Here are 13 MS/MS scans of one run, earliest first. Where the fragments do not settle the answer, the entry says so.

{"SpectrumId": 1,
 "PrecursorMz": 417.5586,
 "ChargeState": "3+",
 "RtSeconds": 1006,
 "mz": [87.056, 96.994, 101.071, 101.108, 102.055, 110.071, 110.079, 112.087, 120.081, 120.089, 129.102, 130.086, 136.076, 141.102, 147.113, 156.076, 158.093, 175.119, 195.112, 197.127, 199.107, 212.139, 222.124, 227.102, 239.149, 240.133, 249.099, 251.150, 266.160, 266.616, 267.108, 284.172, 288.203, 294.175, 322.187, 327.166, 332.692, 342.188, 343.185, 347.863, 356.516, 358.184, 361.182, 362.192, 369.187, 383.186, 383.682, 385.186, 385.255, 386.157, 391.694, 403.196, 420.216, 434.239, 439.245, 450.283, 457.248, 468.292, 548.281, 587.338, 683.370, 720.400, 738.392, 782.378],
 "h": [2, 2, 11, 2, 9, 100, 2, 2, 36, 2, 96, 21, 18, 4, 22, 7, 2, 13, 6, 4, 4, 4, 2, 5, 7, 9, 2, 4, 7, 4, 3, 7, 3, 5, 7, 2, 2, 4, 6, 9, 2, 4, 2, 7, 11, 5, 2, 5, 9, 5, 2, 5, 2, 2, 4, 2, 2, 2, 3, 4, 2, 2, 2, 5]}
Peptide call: QKYPEHAIHK [90%]
Peaks accounted for: 147.113 -> y1+, 284.172 -> y2+, 468.292 -> y4+, 129.102 -> y1-H2O+, 130.086 -> y1-NH3+, 266.160 -> y2-H2O+, 450.283 -> y4-H2O+, 239.149 -> b2-H2O+, 240.133 -> b2-NH3+, 120.081 -> b2-H2O++, 403.196 -> b3-NH3+, 383.186 -> b6-H2O++, 383.682 -> b6-NH3++, 101.071 -> a1+, 199.107 -> internal PE-CO, 227.102 -> internal PE, 249.099 -> internal EH-H2O, 251.150 -> internal IH, 267.108 -> internal EH, 322.187 -> internal HAI, 548.281 -> internal PEHAI, 101.108 -> imm(K), 102.055 -> imm(E), 110.071 -> imm(H), 136.076 -> imm(Y)

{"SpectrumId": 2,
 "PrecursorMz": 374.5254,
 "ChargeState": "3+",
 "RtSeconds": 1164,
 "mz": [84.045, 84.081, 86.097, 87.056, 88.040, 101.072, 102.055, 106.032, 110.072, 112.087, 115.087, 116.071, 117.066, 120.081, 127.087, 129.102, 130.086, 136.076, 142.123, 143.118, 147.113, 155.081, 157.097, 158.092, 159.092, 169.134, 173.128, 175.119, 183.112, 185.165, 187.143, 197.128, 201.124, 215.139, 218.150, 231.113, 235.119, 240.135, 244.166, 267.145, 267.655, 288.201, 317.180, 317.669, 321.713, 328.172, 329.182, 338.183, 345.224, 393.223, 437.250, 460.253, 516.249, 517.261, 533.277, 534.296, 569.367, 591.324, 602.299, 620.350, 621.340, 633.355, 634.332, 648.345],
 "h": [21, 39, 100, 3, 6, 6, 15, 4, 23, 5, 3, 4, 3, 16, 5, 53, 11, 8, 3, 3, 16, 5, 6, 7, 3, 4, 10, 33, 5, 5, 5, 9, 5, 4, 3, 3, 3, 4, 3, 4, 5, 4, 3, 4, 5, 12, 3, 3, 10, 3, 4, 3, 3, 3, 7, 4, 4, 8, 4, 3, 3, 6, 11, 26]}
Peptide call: QFKEEDGLR [98%]
Peaks accounted for: 175.119 -> y1+, 288.201 -> y2+, 345.224 -> y3+, 460.253 -> y4+, 533.277 -> b4+, 267.145 -> b4++, 158.092 -> y1-NH3+, 516.249 -> b4-NH3+, 101.072 -> a1+, 84.045 -> imm(E-H2O), 84.081 -> imm(K-NH3), 86.097 -> imm(L/I), 88.040 -> imm(D), 102.055 -> imm(E), 112.087 -> imm(R-NH3), 120.081 -> imm(F)

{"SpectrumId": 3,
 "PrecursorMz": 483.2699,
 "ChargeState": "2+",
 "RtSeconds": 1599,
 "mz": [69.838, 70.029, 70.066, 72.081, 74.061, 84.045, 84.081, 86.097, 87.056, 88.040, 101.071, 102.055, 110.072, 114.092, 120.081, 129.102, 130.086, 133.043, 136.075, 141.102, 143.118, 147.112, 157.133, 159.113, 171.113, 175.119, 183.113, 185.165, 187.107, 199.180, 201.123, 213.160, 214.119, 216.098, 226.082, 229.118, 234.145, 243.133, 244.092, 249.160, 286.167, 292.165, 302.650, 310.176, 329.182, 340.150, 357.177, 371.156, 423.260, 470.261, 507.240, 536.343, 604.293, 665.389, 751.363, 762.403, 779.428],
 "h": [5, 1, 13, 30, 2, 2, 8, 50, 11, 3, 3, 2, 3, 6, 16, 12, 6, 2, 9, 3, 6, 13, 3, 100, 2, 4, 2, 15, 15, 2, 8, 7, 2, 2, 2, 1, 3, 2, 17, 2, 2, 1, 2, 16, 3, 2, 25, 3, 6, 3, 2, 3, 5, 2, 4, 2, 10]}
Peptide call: SVNELIYK [99%]
Peaks accounted for: 147.112 -> y1+, 310.176 -> y2+, 423.260 -> y3+, 536.343 -> y4+, 665.389 -> y5+, 779.428 -> y6+, 187.107 -> b2+, 129.102 -> y1-H2O+, 130.086 -> y1-NH3+, 292.165 -> y2-H2O+, 762.403 -> y6-NH3+, 159.113 -> a2+, 214.119 -> internal VN, 216.098 -> internal NE-CO, 226.082 -> internal NE-H2O, 243.133 -> internal EL, 244.092 -> internal NE, 357.177 -> internal NEL, 470.261 -> internal NELI, 72.081 -> imm(V), 84.045 -> imm(E-H2O), 84.081 -> imm(K-NH3), 86.097 -> imm(L/I), 87.056 -> imm(N), 102.055 -> imm(E), 136.075 -> imm(Y)

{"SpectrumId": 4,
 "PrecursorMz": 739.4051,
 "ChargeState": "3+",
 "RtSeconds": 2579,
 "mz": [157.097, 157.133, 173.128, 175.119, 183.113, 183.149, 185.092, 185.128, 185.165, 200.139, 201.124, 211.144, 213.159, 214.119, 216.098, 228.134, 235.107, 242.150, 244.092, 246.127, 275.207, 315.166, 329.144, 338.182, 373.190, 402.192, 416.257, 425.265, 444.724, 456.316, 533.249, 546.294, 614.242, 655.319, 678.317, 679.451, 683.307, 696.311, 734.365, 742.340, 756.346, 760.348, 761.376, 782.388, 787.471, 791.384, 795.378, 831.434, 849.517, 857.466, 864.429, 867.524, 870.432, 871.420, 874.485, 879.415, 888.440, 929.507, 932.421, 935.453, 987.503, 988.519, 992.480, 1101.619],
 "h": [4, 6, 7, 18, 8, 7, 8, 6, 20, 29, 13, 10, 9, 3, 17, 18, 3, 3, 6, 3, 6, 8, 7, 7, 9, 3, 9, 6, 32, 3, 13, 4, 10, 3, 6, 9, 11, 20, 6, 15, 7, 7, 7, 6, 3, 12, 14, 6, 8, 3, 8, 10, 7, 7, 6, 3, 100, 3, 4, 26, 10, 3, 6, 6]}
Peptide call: NIKPLLSTFSQVPGSENEKK [90%]
Peaks accounted for: 275.207 -> y2+, 734.365 -> y6+, 791.384 -> y7+, 888.440 -> y8+, 444.724 -> y8++, 987.503 -> y9+, 228.134 -> b2+, 679.451 -> b6+, 867.524 -> b8+, 1101.619 -> b10+, 315.166 -> y5-H2O++, 870.432 -> y8-H2O+, 871.420 -> y8-NH3+, 849.517 -> b8-H2O+, 425.265 -> b8-H2O++, 200.139 -> a2+, 173.128 -> internal LS-CO, 183.113 -> internal LS-H2O, 183.149 -> internal PL-CO, 201.124 -> internal LS, 211.144 -> internal PL, 216.098 -> internal SQ, 235.107 -> internal FS, 244.092 -> internal EN, 614.242 -> internal PGSENE

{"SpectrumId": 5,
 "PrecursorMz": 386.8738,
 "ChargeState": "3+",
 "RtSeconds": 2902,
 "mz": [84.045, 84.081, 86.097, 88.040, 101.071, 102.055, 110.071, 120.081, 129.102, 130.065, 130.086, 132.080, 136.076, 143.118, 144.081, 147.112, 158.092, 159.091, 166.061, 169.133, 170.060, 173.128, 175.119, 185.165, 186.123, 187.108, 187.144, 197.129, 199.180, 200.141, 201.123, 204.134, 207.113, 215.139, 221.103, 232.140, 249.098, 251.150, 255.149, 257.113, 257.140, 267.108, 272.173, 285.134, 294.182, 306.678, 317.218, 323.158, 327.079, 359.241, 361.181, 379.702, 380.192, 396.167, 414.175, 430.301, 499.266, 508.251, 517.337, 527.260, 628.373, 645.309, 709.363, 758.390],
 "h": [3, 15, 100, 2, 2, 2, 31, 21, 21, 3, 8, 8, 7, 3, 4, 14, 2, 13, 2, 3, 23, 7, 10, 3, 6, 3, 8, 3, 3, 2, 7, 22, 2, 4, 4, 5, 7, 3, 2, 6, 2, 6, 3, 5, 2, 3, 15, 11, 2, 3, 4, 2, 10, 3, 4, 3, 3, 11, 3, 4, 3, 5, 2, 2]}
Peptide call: WLTYFMAVK [75%]
Peaks accounted for: 147.112 -> y1+, 317.218 -> y3+, 758.390 -> y6+, 379.702 -> y6++, 129.102 -> y1-H2O+, 130.086 -> y1-NH3+, 272.173 -> a2+, 84.081 -> imm(K-NH3), 86.097 -> imm(L/I), 120.081 -> imm(F), 136.076 -> imm(Y), 159.091 -> imm(W)
Likely co-fragmented peptide: IEHFISILGK (3+), giving 204.134 -> y2+, 380.192 -> b3+, 430.301 -> y4+, 517.337 -> y5+, 527.260 -> b4+

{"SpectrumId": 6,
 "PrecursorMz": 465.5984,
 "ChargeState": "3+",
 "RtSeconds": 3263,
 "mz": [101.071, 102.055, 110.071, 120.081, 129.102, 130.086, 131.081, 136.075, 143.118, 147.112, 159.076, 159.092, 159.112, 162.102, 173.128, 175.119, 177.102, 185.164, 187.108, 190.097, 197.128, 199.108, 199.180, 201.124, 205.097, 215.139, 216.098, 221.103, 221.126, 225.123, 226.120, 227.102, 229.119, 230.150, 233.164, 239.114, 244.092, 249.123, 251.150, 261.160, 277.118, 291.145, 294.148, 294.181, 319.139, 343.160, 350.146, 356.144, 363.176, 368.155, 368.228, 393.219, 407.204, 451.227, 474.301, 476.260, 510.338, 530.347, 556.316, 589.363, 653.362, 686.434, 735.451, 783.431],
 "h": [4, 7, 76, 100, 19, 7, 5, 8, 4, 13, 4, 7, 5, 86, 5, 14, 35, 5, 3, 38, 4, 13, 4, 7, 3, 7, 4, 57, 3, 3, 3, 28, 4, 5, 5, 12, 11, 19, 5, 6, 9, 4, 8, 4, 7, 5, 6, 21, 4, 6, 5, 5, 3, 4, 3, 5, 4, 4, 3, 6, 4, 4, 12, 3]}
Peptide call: GFNEVIPQHLLK [99%]
Peaks accounted for: 147.112 -> y1+, 510.338 -> y4+, 735.451 -> y6+, 368.228 -> y6++, 474.301 -> y8++, 205.097 -> b2+, 319.139 -> b3+, 129.102 -> y1-H2O+, 130.086 -> y1-NH3+, 177.102 -> a2+, 291.145 -> a3+, 343.160 -> internal NEV, 363.176 -> internal PQH, 476.260 -> internal IPQH, 101.071 -> imm(Q), 102.055 -> imm(E), 110.071 -> imm(H), 120.081 -> imm(F)

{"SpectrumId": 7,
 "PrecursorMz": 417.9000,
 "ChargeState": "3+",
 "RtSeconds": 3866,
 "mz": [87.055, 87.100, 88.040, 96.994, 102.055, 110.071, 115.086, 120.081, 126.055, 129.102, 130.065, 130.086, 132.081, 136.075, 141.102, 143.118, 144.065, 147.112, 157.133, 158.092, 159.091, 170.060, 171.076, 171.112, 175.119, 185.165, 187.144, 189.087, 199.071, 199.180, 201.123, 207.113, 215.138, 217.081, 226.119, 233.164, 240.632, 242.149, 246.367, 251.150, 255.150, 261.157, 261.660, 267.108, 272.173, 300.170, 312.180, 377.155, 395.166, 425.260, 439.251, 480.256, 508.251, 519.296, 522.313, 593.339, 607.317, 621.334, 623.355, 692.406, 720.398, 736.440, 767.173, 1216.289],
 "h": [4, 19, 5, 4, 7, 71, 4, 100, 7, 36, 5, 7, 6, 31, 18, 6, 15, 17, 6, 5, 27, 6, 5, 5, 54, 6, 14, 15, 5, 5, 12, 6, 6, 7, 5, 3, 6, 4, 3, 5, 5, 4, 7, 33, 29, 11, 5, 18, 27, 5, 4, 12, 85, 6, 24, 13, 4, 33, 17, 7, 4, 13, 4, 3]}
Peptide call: DTLWLTPLHR [99%]
Peaks accounted for: 175.119 -> y1+, 312.180 -> y2+, 425.260 -> y3+, 522.313 -> y4+, 261.660 -> y4++, 623.355 -> y5+, 736.440 -> y6+, 217.081 -> b2+, 158.092 -> y1-NH3+, 199.071 -> b2-H2O+, 88.040 -> a1+, 189.087 -> a2+, 110.071 -> imm(H), 159.091 -> imm(W)

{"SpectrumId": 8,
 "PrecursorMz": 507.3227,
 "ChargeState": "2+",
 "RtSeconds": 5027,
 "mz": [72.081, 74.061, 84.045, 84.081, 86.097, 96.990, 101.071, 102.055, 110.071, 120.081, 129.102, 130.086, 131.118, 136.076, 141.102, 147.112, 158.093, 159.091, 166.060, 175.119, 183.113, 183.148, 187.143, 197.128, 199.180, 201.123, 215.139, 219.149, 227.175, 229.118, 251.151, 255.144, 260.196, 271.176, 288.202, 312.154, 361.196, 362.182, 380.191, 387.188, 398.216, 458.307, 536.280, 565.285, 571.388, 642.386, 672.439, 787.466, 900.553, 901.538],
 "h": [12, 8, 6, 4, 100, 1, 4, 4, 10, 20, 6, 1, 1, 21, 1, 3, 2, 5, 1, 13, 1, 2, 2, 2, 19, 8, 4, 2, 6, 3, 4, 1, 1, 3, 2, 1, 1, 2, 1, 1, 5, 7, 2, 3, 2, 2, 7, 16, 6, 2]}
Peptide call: ILDTLGLLR [99%]
Peaks accounted for: 175.119 -> y1+, 288.202 -> y2+, 458.307 -> y4+, 571.388 -> y5+, 672.439 -> y6+, 787.466 -> y7+, 900.553 -> y8+, 227.175 -> b2+, 158.093 -> y1-NH3+, 271.176 -> y2-NH3+, 199.180 -> a2+, 187.143 -> internal TL-CO, 197.128 -> internal TL-H2O, 201.123 -> internal LD-CO, 215.139 -> internal TL, 229.118 -> internal LD, 387.188 -> internal DTLG, 74.061 -> imm(T), 86.097 -> imm(L/I)

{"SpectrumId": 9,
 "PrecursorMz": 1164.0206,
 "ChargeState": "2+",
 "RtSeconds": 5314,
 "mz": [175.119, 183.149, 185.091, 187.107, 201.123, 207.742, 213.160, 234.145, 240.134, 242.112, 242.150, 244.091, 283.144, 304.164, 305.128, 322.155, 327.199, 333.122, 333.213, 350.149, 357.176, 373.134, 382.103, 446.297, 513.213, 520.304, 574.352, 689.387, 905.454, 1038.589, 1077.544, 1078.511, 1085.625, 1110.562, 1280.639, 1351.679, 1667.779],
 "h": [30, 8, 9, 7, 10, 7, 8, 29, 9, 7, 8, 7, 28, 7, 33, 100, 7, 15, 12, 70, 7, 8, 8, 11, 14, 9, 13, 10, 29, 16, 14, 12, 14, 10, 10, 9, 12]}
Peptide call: WYYFDDSSVSTASEDQIVSK [99%]
Peaks accounted for: 234.145 -> y2+, 333.213 -> y3+, 446.297 -> y4+, 574.352 -> y5+, 689.387 -> y6+, 905.454 -> y8+, 1077.544 -> y10+, 1667.779 -> y16+, 350.149 -> b2+, 513.213 -> b3+, 322.155 -> a2+, 187.107 -> internal SV, 213.160 -> internal IV, 242.150 -> internal QI, 244.091 -> internal DQ, 357.176 -> internal DQI, 373.134 -> internal EDQ

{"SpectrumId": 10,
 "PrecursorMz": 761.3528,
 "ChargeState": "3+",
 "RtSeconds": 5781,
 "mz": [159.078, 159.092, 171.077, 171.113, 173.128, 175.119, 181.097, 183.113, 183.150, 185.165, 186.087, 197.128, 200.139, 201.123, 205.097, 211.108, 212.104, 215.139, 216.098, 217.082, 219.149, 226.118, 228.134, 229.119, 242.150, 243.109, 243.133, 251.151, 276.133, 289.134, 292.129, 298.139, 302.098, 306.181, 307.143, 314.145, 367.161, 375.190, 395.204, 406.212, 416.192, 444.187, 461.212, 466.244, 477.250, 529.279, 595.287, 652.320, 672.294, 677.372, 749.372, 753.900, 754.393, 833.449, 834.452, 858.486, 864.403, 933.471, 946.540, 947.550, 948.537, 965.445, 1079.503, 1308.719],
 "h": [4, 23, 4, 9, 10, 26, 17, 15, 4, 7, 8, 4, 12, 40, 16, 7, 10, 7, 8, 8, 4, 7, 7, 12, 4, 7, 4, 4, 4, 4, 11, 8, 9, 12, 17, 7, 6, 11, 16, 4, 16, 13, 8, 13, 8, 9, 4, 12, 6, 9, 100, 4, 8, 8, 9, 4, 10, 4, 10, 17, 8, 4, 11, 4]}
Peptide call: EVSSWTVEGDINTDPWAGYR [90%]
Peaks accounted for: 175.119 -> y1+, 395.204 -> y3+, 466.244 -> y4+, 652.320 -> y5+, 749.372 -> y6+, 375.190 -> y6++, 864.403 -> y7+, 965.445 -> y8+, 1079.503 -> y9+, 229.119 -> b2+, 211.108 -> b2-H2O+, 298.139 -> b3-H2O+, 672.294 -> b6-H2O+, 201.123 -> a2+, 200.139 -> internal IN-CO, 216.098 -> internal NT, 217.082 -> internal TD, 228.134 -> internal IN, 292.129 -> internal AGY, 302.098 -> internal EGD, 159.092 -> imm(W)
Likely co-fragmented peptide: FGANAILGVSLAVC(cam)K (2+), giving 205.097 -> b2+, 276.133 -> b3+, 307.143 -> y2+, 406.212 -> y3+, 461.212 -> b5+, 477.250 -> y4+, 946.540 -> y9+

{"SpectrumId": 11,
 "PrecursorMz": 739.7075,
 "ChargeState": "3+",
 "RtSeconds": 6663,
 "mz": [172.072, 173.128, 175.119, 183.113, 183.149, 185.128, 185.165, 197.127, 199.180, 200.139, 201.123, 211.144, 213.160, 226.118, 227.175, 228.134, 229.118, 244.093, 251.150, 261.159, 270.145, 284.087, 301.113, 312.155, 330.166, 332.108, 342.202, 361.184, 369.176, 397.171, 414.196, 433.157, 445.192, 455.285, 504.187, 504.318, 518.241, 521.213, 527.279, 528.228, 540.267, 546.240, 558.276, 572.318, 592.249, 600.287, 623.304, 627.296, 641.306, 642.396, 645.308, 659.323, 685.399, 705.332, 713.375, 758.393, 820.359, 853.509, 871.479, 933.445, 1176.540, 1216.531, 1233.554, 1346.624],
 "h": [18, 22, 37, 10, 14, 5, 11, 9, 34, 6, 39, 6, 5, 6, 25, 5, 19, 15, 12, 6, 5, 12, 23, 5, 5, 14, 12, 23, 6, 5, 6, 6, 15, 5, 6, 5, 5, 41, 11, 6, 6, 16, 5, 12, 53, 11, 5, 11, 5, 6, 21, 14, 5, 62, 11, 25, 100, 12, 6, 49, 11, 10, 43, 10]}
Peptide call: VTSEDLILIGNELDLAC(cam)GER [99%]
Peaks accounted for: 175.119 -> y1+, 361.184 -> y3+, 521.213 -> y4+, 592.249 -> y5+, 705.332 -> y6+, 820.359 -> y7+, 933.445 -> y8+, 1176.540 -> y10+, 1233.554 -> y11+, 1346.624 -> y12+, 201.123 -> b2+, 645.308 -> b6+, 758.393 -> b7+, 871.479 -> b8+, 504.187 -> y4-NH3+, 1216.531 -> y11-NH3+, 183.113 -> b2-H2O+, 270.145 -> b3-H2O+, 627.296 -> b6-H2O+, 173.128 -> a2+, 172.072 -> internal GN, 185.128 -> internal LA, 199.180 -> internal LI-CO, 227.175 -> internal LI, 229.118 -> internal DL, 244.093 -> internal NE, 301.113 -> internal GNE, 332.108 -> internal SED, 342.202 -> internal DLI, 414.196 -> internal IGNE, 433.157 -> internal TSED, 445.192 -> internal SEDL, 455.285 -> internal DLIL

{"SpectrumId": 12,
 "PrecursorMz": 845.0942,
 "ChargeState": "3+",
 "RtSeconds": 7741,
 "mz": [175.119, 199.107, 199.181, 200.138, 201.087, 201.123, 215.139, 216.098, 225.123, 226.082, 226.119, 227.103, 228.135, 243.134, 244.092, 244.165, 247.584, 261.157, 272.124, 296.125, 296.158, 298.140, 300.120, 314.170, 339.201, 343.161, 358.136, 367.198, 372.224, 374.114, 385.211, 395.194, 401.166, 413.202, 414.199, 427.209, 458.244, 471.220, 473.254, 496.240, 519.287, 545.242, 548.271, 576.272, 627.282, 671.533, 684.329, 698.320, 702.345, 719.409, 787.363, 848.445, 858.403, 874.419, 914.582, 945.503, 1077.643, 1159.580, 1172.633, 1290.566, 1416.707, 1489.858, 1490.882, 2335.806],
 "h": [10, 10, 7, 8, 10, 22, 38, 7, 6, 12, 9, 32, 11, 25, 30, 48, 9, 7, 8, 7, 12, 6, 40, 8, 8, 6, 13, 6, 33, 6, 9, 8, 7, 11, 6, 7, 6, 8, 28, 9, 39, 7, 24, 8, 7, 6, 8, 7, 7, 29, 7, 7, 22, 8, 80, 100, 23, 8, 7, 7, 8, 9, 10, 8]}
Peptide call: ELAAEMAAAFLNENLPESIFGAPK [99%]
Peaks accounted for: 244.165 -> y2+, 372.224 -> y4+, 519.287 -> y5+, 719.409 -> y7+, 848.445 -> y8+, 945.503 -> y9+, 473.254 -> y9++, 1172.633 -> y11+, 243.134 -> b2+, 314.170 -> b3+, 385.211 -> b4+, 787.363 -> b8+, 858.403 -> b9+, 225.123 -> b2-H2O+, 296.158 -> b3-H2O+, 367.198 -> b4-H2O+, 496.240 -> b5-H2O+, 627.282 -> b6-H2O+, 698.320 -> b7-H2O+, 215.139 -> a2+, 199.107 -> internal PE-CO, 200.138 -> internal LN-CO, 201.087 -> internal AE, 201.123 -> internal SI, 216.098 -> internal NE-CO, 226.082 -> internal NE-H2O, 226.119 -> internal GAP, 227.103 -> internal PE, 228.135 -> internal LN, 244.092 -> internal NE, 261.157 -> internal FL, 272.124 -> internal AAE, 358.136 -> internal NEN, 471.220 -> internal LNEN

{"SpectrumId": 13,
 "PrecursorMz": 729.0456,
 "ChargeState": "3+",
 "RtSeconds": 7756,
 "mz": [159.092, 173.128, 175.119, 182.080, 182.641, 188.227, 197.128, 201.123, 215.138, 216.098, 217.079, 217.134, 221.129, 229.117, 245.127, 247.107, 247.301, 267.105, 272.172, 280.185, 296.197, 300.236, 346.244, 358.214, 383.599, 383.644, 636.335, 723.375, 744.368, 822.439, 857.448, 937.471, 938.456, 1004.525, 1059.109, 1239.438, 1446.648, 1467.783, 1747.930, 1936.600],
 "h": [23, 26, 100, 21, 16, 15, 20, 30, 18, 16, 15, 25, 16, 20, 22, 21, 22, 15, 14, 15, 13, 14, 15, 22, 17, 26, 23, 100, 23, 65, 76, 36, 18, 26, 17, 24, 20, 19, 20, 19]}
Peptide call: FPSPPAFIFMIDVSYNAIR [99%]
Peaks accounted for: 175.119 -> y1+, 636.335 -> y5+, 723.375 -> y6+, 822.439 -> y7+, 937.471 -> y8+, 245.127 -> b2+, 744.368 -> b7+, 857.448 -> b8+, 1004.525 -> b9+, 217.134 -> a2+, 201.123 -> internal ID-CO, 229.117 -> internal ID

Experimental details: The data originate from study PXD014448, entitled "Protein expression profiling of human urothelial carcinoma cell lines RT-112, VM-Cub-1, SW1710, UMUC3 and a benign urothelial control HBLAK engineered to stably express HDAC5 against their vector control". Species of origin: Homo sapiens. The study examines how stable lentiviral overexpression of HDAC5 changes the proteome of four urothelial carcinoma cell lines (RT112, VM-Cub-1, SW1710, UM-UC-3), each compared with its vector-only control. A benign immortalized urothelial cell line (HBLAK) with vector only was included as a non-cancerous reference. Recorded for this sample: strain: VM-CUB-1; material: cultured cells; genotype: HDAC5 overexpression (lentiviral); health: urothelial carcinoma; medium: DMEM GlutaMAX with 10% fetal calf serum. Cleavage enzyme: trypsin. The measurements used Q Exactive as the mass spectrometer and HCD for fragmentation.